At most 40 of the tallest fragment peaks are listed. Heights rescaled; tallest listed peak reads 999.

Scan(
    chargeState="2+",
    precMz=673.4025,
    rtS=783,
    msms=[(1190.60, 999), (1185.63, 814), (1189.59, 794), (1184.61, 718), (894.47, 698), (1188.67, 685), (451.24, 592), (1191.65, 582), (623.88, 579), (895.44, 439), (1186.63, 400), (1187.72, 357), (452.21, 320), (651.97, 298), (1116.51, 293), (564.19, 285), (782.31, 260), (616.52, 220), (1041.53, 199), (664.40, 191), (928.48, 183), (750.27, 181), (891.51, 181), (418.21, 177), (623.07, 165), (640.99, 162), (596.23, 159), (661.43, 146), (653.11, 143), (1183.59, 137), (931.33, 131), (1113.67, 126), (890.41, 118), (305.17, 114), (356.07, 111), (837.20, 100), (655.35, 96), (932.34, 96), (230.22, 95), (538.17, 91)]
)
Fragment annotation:
y1	451.24
y2	564.19
y4	750.27
y6	894.47
b3	596.23
b5	782.31
prec-H2O++	664.40
Call: (+304.21)-FGSGELK(+304.21)
Estimated probability: 0.99
Calculated mass: 1344.7863 Da
Matched intensity: 19%
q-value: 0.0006
Protein match: Ribonucleotide reductase inhibitor protein SML1 (SML1, Q04964)
Location: 85-91

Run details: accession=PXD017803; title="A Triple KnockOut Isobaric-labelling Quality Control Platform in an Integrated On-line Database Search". Sample species: Saccharomyces cerevisiae. Digestion of the proteins employed trypsin. Dissociation method: CID. Fragments were measured at unit resolution, so match them within 0.5 m/z.